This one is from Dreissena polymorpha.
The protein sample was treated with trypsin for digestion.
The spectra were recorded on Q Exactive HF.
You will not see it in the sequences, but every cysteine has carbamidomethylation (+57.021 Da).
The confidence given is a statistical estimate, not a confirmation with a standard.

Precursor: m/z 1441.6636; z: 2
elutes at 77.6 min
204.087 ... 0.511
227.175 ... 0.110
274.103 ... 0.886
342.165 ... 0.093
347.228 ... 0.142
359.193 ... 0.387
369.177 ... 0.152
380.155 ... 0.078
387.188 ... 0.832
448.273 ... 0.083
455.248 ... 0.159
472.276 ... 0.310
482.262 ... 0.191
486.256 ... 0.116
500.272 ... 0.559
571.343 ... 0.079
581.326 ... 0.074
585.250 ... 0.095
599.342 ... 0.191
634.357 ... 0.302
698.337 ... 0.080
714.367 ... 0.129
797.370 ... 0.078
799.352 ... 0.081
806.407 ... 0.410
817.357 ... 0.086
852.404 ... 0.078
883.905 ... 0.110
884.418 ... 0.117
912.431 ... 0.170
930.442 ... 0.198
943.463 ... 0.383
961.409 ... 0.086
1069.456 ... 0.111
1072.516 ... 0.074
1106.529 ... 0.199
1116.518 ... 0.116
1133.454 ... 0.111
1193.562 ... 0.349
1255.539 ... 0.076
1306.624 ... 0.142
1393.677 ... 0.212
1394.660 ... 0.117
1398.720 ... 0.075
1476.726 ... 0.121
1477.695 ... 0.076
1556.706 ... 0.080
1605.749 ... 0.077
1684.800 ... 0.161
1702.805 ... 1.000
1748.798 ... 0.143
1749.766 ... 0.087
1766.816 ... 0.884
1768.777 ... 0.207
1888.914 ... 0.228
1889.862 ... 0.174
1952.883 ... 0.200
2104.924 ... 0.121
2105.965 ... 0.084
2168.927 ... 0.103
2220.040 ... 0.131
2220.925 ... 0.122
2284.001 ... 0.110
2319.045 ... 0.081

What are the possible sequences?
  TGDLIVDSEWPEM[Oxidation]SLSYHGDWTSLK, probability 99%

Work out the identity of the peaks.
1702.805: y15-CH4SO, 274.103: b3, 1766.816: y15, 387.188: b4, 500.272: b5, 806.407: y7, 359.193: a4, 943.463: y8, 1193.562: y10, 472.276: a5, 634.357: y5, 1393.677: y12, 1952.883: y16, 1106.529: y9, 930.442: b9, 482.262: b5-H2O, 599.342: b6, 912.431: b9-H2O, 369.177: b4-H2O, 1748.798: y15-H2O, 347.228: y3, 1306.624: y11, 714.367: b7, 1116.518: b10, 883.905: y15++, 2284.001: y19, 227.175: internal LI, 1749.766: y15-NH3, 448.273: y4, 2319.045: y20-CH4SO, 571.343: a6, 1605.749: y14-CH4SO, 581.326: b6-H2O